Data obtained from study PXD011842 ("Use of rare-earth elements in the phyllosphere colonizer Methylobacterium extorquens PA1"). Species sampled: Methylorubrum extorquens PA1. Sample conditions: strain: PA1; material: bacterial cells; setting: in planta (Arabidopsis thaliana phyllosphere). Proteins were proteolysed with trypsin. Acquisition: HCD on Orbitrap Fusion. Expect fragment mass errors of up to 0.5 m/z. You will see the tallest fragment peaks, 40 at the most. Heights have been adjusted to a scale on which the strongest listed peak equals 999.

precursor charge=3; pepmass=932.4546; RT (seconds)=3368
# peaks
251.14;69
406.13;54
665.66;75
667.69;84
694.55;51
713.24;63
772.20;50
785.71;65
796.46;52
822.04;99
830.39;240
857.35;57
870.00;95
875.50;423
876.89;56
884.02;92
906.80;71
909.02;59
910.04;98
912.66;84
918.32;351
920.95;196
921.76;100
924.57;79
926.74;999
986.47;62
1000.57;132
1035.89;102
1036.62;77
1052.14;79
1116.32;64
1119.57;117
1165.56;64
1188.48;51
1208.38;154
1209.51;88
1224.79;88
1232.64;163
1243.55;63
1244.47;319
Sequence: ANFTMQFDHYEEVPRGEADKVIAK
Estimated confidence: low, 60%
Runners-up: none close
Measured neutral mass: 2794.342 Da
Peaks accounted for:
mz,ion
406.13,a4
822.04,y21^3
884.02,b23^3
909.02,y23^3
920.95,y16^2
924.57,b15-H2O^2
926.74,precursor-H2O^3
1052.14,y18^2
1116.32,y19^2
1119.57,b19^2
1165.56,y11-H2O